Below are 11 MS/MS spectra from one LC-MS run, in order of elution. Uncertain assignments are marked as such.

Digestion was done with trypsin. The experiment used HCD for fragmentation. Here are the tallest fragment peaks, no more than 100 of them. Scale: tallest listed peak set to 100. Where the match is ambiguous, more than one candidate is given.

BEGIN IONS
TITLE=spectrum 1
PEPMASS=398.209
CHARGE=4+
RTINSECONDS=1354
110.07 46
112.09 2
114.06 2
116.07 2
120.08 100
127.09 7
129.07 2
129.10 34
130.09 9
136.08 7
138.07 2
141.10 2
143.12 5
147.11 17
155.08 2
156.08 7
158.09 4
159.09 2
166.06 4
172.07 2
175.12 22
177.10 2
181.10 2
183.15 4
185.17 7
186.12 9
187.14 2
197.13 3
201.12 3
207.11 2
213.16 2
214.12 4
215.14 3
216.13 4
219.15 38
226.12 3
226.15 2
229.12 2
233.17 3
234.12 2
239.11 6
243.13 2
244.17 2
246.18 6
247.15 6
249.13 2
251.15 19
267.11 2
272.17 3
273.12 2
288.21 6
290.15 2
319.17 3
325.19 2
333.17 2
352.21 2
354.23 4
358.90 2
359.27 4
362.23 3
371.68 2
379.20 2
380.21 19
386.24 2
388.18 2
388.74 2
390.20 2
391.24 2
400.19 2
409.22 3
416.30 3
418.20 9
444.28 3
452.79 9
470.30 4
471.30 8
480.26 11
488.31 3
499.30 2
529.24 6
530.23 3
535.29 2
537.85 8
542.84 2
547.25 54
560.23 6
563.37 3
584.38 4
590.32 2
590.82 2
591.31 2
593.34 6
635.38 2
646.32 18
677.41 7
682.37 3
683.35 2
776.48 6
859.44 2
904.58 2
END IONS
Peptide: GPTHQPIEHLASFR, tentative, 60%
Ions assigned: 120.08 imm. F; 110.07 imm. H; 175.12 y1+; 480.26 y4+; 127.09 a2+; 593.34 y5+; 158.09 y1-NH3+; 409.22 y3+; 590.82 y10-H2O++ M+1; 859.44 y7+; 112.09 imm. R-NH3; 591.31 b11++; 155.08 b2+; 535.29 y9++; 590.32 y10-H2O++

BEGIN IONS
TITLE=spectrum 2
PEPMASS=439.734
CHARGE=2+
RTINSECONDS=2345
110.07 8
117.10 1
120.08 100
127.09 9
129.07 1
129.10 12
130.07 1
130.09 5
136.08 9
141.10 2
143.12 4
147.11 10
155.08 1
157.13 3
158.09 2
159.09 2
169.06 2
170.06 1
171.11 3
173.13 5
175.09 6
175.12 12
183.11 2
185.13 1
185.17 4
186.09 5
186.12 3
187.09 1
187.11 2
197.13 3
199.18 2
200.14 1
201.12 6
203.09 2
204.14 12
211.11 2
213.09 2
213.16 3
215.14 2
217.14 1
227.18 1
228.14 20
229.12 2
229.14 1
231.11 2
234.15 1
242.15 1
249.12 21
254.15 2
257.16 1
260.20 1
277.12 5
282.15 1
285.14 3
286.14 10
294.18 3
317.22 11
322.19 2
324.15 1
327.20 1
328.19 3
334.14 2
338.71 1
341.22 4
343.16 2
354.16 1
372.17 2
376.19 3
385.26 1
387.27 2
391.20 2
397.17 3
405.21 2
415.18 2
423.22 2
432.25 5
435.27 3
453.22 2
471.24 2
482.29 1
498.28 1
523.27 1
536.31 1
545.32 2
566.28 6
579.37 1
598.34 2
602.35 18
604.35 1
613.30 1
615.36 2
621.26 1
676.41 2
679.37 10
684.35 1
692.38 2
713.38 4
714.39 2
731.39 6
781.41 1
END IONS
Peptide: FEGLDLGK, tentative, 50%; FEGLDIGK, tentative, 50%
The I/L forms fit the peaks equally well.
Ions assigned (best match): 120.08 imm. F; 249.12 a2+; 602.35 y6+; 204.14 y2+; 129.10 y1-H2O+; 317.22 y3+; 286.14 GLD internal; 147.11 y1+; 201.12 LD-CO internal; 731.39 y7+; 432.25 y4+; 277.12 b2+; 130.09 y1-NH3+; 713.38 y7-H2O+; 143.12 GL-CO internal; 171.11 GL internal; 186.12 y2-H2O+; 229.12 LD internal; 187.11 y2-NH3+; 334.14 b3+; 415.18 EGLD internal

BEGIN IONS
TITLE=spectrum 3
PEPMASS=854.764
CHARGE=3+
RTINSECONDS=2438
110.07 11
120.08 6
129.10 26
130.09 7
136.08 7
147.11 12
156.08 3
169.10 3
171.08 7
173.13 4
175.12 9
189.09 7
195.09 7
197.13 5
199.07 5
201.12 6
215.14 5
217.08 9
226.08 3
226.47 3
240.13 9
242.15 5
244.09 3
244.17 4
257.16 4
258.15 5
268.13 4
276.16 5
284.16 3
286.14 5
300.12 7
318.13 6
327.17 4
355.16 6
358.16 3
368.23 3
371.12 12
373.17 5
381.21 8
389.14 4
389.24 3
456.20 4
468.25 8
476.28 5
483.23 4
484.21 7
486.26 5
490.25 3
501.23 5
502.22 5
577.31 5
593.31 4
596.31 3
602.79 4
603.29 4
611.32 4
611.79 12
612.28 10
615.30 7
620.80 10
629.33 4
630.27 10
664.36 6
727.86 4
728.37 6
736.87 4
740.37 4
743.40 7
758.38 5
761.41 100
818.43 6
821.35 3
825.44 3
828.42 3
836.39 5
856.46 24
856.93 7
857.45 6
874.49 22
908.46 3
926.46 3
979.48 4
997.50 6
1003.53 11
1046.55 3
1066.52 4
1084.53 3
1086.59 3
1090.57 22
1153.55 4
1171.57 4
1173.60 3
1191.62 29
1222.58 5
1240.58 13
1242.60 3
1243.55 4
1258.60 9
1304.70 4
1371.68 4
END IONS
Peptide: none found

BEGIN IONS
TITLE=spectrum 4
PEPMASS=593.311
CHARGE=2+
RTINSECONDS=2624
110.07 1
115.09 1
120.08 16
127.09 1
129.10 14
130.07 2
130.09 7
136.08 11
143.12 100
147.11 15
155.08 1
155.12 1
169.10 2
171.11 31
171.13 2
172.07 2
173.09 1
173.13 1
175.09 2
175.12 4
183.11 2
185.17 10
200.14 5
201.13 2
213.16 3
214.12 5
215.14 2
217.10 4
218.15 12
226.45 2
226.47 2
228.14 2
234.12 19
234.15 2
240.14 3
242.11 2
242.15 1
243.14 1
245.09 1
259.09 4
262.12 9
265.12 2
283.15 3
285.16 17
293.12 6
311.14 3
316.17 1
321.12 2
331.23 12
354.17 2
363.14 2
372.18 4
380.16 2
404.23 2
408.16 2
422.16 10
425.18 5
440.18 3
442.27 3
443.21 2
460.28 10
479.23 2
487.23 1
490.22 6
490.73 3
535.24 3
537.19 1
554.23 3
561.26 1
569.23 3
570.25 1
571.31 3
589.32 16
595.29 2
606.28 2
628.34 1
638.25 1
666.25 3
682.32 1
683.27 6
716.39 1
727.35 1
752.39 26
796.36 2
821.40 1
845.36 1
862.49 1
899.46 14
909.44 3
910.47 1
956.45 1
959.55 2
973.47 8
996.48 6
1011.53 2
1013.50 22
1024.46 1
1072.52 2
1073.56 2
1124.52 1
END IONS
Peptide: AVNFYEELAK with an M+2 precursor, good, 90%
Ions assigned: 143.12 a2+; 171.11 b2+; 752.39 y6+; 1013.50 y8+; 234.12 NF-CO internal; 285.16 b3+; 589.32 y5+; 120.08 imm. F; 147.11 y1+; 899.46 y7+; 129.10 y1-H2O+; 331.23 y3+; 218.15 y2+; 136.08 imm. Y; 460.28 y4+; 422.16 YEE internal; 262.12 NF internal; 130.09 y1-NH3+; 996.48 y8-NH3+; 293.12 YE internal; 425.18 NFY internal; 200.14 y2-H2O+; 214.12 VN internal; 259.09 EE internal; 372.18 EEL internal; 569.23 FYEE internal; 283.15 FY-CO internal; 571.31 y5-H2O+; 535.24 YEEL internal; 442.27 y4-H2O+; 311.14 FY internal; 554.23 NFYE internal; 440.18 FYE internal; 201.13 y2-NH3+; 265.12 YE-CO internal; 354.17 EEL-H2O internal; 443.21 EELA internal; 215.14 EL-CO internal; 595.29 b5+; 243.14 EL internal

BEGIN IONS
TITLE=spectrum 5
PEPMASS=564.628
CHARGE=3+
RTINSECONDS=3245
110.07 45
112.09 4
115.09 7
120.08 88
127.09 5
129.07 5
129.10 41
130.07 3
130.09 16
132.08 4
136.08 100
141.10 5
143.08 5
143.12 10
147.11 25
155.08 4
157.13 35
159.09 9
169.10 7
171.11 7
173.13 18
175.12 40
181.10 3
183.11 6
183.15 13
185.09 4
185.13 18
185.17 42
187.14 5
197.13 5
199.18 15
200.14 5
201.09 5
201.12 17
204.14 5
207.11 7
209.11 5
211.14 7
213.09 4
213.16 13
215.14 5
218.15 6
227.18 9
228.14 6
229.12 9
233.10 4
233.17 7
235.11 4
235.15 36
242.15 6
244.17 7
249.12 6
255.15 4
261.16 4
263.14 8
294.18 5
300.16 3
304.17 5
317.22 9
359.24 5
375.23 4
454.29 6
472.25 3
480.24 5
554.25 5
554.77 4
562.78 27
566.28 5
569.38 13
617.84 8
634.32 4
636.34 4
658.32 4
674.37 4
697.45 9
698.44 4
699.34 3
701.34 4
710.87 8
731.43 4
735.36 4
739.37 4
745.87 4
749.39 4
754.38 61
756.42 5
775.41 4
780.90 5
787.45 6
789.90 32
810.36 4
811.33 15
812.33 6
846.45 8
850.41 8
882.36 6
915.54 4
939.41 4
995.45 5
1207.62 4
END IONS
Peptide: LASGEVFGPDQPIALR plus a sodium ion in place of a proton (+21.982 Da), site not determined, good, 90%
Ions assigned: 120.08 imm. F; 754.38 y14++; 175.12 y1+; 157.13 a2+; 789.90 y15++; 185.13 b2+; 569.38 y5+; 697.45 y6+; 710.87 y13++; 617.84 y11++; 846.45 parent++; 244.17 a3+; 304.17 VFG internal; 359.24 y3+; 780.90 y15-H2O++; 995.45 b10+; 745.87 y14-NH3++; 112.09 imm. R-NH3

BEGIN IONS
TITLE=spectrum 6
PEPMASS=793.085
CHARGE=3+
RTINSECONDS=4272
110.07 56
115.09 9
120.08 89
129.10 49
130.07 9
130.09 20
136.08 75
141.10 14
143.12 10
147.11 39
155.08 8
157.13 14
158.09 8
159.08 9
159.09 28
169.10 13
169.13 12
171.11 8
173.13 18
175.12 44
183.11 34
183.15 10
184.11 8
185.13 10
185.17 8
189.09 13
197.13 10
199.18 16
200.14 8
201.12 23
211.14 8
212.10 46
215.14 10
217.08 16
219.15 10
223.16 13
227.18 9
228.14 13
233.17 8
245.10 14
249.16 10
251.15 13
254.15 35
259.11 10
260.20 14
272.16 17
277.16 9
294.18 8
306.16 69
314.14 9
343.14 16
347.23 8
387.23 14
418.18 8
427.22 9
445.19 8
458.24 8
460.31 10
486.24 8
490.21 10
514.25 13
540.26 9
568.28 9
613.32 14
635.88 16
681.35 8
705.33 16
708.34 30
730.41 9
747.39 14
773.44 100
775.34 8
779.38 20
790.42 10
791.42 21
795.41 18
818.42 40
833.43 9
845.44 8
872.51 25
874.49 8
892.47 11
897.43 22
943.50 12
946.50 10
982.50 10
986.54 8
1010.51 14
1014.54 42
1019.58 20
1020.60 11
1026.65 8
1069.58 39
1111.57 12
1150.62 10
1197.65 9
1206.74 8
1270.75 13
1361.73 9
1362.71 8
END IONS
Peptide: APDGNLHLPVPNMFVPTDLSIK with an M+2 precursor, firm, 98%
Ions assigned: 773.44 y7+; 120.08 imm. F; 110.07 imm. H; 129.10 y1-H2O+; 1014.54 b10+; 818.42 b8+; 147.11 y1+; 872.51 y8+; 791.42 a8+ M+1; 1019.58 y9+; 130.09 y1-NH3+; 705.33 b7+; 343.14 PNM internal; 260.20 y2+; 613.32 b12++; 141.10 a2+; 387.23 y7++; 514.25 PTDLS internal; 169.10 b2+; 790.42 a8+; 460.31 y4+; 1150.62 y10+; 1361.73 y12+; 314.14 PTD internal; 427.22 PTDL internal; 986.54 a10+; 458.24 b9++; 294.18 PVP internal; 347.23 y3+

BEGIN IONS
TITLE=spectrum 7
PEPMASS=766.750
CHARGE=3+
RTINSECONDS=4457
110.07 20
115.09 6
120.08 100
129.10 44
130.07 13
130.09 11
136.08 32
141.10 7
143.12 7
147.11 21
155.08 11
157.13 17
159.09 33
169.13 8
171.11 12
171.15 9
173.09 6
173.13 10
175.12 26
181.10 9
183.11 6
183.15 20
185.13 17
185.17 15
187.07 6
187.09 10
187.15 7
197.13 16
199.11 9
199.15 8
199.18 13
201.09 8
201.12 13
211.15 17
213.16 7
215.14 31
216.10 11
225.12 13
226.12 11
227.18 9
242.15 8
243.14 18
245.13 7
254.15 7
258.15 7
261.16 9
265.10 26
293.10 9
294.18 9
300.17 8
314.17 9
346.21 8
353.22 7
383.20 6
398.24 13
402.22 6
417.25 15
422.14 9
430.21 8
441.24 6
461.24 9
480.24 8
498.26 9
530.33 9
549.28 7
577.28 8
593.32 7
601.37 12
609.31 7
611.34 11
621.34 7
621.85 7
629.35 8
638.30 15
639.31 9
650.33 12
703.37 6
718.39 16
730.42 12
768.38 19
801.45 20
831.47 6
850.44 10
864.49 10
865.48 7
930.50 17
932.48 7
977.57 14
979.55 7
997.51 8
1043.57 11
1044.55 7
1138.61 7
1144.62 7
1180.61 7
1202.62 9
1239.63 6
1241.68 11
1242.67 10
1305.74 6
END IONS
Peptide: LAETTILWEPTLEAEALAAQK, firm, 99%
Ions assigned: 129.10 y1-H2O+; 159.09 imm. W; 147.11 y1+; 801.45 y8+; 930.50 y9+; 185.13 b2+; 157.13 a2+; 417.25 y4+; 601.37 y6+; 730.42 y7+; 1043.57 y10+; 1241.68 y12+; 611.34 b6-H2O+; 130.09 y1-NH3+; 314.17 b3+; 498.26 b5-H2O+; 530.33 y5+; 346.21 y3+; 629.35 b6+; 258.15 y2-NH3+; 1144.62 y11+; 621.34 y12++; 621.85 y12++ M+1; 441.24 EPTL internal

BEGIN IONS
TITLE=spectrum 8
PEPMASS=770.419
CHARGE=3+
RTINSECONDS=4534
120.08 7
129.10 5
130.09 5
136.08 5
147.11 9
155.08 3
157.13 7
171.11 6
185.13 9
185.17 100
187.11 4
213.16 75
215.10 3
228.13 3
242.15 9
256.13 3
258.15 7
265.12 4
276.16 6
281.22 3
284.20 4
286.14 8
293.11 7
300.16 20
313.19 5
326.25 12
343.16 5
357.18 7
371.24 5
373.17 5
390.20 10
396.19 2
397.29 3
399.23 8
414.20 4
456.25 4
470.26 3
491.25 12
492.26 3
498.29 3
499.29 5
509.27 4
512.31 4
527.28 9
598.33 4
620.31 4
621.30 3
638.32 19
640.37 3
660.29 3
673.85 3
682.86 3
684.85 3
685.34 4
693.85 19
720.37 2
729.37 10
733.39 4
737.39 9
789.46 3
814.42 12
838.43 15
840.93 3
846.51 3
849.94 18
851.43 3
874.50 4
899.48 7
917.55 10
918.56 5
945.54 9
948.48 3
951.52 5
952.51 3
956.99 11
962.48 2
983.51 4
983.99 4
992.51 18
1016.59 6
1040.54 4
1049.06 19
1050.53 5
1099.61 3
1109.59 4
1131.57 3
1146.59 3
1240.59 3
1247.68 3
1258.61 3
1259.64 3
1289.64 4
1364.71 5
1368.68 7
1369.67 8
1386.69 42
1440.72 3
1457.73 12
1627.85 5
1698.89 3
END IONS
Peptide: no peptide assigned

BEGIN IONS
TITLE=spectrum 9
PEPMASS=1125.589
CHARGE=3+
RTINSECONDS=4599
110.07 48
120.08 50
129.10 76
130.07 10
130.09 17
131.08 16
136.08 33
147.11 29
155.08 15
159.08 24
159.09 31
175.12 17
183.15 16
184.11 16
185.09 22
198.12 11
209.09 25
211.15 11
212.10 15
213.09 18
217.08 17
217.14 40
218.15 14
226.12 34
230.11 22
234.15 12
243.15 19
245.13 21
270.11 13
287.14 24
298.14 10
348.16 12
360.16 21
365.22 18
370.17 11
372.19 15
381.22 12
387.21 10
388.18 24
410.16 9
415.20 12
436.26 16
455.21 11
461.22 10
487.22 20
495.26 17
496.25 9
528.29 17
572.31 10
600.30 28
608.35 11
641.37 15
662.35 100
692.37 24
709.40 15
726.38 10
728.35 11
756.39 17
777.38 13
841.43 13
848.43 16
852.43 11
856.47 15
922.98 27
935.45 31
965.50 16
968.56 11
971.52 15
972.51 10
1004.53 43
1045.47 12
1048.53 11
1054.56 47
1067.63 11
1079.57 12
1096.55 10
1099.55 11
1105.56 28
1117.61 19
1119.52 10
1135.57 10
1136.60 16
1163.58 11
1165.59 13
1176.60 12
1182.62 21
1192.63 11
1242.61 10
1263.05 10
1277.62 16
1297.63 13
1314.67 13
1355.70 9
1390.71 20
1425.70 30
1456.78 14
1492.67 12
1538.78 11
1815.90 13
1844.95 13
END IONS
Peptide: MLDTPGPYLLDVIVPHQEHVLPMIPSGGAFK with an M+3 precursor, good, 90%
Ions assigned: 129.10 y1-H2O+; 120.08 imm. F; 110.07 imm. H; 1004.53 y10+; 217.14 a2+; 136.08 imm. Y; 147.11 y1+; 922.98 y17++; 245.13 b2+; 360.16 b3+; 1117.61 y11+; 365.22 y3+; 130.09 y1-NH3+; 528.29 PGPYL internal; 641.37 PGPYLL internal; 1844.95 y17+; 1297.63 b12-H2O+; 415.20 PGPY internal; 728.35 PHQEHV internal; 370.17 PSGGA internal; 1192.63 y22++; 972.51 y18++

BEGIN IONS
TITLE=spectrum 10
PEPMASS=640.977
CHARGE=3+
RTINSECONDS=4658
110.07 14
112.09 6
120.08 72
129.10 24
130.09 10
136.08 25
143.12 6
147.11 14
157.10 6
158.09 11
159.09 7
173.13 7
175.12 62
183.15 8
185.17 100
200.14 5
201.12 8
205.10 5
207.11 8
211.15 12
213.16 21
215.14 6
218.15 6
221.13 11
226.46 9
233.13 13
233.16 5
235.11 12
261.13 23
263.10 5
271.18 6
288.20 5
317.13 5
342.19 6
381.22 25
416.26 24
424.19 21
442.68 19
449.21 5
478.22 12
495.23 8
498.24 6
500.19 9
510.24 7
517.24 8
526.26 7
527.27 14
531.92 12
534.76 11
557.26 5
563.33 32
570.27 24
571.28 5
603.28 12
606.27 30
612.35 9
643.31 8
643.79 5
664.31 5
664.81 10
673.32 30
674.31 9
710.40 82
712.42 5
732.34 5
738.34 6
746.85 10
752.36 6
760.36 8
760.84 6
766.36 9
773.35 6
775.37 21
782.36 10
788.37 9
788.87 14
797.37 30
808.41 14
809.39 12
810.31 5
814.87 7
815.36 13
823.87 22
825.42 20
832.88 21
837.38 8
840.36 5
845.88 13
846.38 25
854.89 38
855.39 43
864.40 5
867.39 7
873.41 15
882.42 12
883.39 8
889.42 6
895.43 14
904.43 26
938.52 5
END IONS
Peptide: none found

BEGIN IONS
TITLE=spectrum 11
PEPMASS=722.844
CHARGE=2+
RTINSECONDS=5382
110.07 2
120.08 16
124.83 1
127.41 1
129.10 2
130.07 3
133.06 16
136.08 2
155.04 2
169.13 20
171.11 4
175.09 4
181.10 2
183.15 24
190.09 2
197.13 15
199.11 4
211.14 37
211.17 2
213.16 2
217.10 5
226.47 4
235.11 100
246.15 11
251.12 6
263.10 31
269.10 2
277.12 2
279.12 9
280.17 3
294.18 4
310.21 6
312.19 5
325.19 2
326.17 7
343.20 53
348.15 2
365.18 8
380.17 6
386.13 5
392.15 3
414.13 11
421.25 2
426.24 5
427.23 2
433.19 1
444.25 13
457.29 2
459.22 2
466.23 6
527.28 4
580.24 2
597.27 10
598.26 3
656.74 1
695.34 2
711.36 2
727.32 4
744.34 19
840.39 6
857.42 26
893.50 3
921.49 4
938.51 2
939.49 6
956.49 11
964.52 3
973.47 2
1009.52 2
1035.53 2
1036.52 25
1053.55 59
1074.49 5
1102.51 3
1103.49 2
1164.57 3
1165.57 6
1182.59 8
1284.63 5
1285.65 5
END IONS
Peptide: unassigned